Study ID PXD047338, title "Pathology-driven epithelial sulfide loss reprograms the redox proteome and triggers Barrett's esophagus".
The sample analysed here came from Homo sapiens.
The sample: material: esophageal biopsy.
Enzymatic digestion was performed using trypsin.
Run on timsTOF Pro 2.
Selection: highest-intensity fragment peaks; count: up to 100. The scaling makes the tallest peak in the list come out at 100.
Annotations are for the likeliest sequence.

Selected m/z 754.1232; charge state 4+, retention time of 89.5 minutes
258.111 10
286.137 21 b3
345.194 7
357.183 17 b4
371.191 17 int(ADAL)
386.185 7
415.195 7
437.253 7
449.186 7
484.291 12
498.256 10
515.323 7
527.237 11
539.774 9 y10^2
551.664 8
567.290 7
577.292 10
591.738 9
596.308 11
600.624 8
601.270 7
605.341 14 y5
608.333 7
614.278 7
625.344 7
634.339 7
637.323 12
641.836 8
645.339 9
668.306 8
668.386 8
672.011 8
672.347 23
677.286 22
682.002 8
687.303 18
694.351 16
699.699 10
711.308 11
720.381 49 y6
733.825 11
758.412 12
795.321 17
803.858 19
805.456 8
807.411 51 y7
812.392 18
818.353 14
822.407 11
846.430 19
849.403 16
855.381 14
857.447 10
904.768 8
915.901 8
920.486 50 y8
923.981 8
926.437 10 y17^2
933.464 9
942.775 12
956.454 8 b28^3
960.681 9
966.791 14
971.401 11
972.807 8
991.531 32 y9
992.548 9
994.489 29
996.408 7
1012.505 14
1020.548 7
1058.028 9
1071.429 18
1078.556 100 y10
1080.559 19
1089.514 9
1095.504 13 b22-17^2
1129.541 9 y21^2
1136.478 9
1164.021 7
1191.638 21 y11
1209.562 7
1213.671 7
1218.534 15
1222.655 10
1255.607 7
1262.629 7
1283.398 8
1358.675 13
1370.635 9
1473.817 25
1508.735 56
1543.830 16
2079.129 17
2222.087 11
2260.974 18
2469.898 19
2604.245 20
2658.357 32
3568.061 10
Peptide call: VADALTNAVAHVDDM(ox)PN(deam)ALSALSDLHAHK (moderate) or VADALTNAVAHVDDMP(ox)N(deam)ALSALSDLHAHK (very weak)
Precursor neutral mass: 3012.464 Da